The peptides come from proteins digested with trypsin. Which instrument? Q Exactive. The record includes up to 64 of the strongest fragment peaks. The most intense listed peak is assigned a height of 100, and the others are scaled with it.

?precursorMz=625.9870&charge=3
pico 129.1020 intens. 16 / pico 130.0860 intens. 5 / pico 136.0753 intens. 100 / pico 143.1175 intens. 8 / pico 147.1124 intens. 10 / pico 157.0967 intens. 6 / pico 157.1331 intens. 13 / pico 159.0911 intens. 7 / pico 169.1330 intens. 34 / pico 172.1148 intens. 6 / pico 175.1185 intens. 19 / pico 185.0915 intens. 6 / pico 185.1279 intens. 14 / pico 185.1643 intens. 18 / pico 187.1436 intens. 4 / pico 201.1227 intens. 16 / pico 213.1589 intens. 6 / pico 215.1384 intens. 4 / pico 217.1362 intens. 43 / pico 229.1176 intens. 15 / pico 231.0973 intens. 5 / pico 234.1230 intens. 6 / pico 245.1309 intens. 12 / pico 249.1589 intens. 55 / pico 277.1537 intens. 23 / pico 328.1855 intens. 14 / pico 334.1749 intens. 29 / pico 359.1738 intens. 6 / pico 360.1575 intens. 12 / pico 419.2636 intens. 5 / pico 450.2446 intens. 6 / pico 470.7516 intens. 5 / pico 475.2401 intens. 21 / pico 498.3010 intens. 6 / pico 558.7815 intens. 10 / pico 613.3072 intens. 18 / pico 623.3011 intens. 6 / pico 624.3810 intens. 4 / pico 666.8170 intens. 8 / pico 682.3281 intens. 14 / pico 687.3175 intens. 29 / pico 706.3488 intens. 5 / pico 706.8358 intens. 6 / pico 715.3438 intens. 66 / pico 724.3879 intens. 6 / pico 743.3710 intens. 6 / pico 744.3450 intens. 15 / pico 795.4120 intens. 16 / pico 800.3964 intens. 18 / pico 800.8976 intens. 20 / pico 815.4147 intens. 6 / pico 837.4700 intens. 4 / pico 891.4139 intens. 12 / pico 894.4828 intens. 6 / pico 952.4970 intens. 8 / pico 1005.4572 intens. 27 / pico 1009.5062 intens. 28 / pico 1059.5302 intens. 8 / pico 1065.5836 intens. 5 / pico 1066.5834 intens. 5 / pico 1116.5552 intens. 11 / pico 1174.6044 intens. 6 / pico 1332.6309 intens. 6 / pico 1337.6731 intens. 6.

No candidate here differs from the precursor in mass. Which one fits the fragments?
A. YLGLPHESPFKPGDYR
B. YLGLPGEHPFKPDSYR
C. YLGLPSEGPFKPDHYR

Answer: C (YLGLPSEGPFKPDHYR).

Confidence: very strong, 99%
Matched peaks:
immonium Y 136.0753
internal-PS-CO 157.0967
y1 175.1185
internal-PS 185.0915
a2 249.1589
b2 277.1537
b3 334.1749
y3 475.2401
y9(2+) 558.7815
y10(2+) 623.3011
y11(2+) 666.8170
y5 687.3175
y12-NH3(2+) 706.8358
y12(2+) 715.3438
y14(2+) 800.3964
y14(2+)+i 800.8976
y6 815.4147
y8 1059.5302
y9 1116.5552
y11 1332.6309